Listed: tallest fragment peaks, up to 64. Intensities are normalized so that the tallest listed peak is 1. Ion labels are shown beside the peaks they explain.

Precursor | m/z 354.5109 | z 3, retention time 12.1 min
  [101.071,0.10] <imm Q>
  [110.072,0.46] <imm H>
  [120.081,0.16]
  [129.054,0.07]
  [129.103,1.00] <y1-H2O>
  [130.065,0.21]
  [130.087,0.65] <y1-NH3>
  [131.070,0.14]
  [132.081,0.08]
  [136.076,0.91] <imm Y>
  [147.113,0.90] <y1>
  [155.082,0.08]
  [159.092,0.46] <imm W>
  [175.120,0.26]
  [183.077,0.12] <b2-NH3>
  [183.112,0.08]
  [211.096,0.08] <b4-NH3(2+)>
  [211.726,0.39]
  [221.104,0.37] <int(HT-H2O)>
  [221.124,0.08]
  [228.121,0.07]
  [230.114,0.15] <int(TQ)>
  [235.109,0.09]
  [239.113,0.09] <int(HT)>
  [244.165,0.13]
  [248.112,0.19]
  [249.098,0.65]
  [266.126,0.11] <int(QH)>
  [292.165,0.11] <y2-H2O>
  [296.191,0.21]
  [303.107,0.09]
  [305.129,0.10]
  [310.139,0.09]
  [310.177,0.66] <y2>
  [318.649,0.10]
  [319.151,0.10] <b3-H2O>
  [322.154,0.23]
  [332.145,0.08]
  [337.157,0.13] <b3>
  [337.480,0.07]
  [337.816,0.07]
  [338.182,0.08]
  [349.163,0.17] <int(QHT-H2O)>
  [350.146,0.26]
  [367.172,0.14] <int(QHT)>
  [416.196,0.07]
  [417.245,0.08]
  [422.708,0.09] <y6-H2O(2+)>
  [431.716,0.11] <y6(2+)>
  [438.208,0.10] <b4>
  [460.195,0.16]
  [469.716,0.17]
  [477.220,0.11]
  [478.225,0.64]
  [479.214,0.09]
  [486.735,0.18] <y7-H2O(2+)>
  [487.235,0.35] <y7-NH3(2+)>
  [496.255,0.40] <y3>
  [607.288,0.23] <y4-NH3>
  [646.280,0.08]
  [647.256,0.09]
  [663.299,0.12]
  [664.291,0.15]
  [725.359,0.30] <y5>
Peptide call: AQHTQWYK - confident
Mods: none; Formula: C49H68N14O13; From protein: Rab11 family-interacting protein 5 (RAB11FIP5, Q9BXF6); Residues: 140-147; Organism: Homo sapiens

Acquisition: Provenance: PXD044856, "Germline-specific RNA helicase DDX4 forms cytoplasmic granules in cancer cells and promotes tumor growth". Sample origin: Homo sapiens. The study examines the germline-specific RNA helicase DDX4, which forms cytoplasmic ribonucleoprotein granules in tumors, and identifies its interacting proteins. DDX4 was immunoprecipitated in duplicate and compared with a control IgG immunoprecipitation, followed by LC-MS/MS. Recorded for this sample: treatment: anti-DDX4 immunoprecipitation; extract: immunoprecipitate. The digest was prepared with trypsin. Setup: LTQ Orbitrap Elite, HCD.